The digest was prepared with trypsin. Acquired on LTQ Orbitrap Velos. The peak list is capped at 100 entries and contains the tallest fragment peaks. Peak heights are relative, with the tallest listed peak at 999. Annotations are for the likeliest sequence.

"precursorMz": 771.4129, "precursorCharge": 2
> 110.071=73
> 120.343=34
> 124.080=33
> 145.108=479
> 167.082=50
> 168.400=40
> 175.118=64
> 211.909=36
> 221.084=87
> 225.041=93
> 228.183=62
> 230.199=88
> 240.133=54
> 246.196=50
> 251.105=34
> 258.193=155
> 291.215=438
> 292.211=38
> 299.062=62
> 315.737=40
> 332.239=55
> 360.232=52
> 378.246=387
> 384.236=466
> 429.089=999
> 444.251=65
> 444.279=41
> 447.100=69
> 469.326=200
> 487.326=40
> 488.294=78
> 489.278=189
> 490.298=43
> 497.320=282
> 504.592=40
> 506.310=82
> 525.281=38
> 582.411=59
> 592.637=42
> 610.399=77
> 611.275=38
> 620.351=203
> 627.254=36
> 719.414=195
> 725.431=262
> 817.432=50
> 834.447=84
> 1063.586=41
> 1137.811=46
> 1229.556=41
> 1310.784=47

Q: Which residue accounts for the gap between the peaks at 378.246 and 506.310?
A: They sit 128.064 apart, and that matches glutamine (Q) (residue mass 128.059).

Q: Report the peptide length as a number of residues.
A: 11 residues.

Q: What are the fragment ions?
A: 291.215 [y1], 378.246 [y2], 506.310 [y3], 620.351 [y4], 719.414 [y5], 834.447 [y6], 258.193 [b1], 360.232 [y2-H2O], 488.294 [y3-H2O], 489.278 [y3-NH3], 817.432 [y6-NH3], 384.236 [b3-H3PO4], 497.320 [b4-H3PO4], 610.399 [b5-H3PO4], 725.431 [b6-H3PO4], 230.199 [a1], 145.108 [tag ion]

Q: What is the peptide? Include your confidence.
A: (+144.10)-IGS(+79.97)LIDVNQSK(+144.10) 99%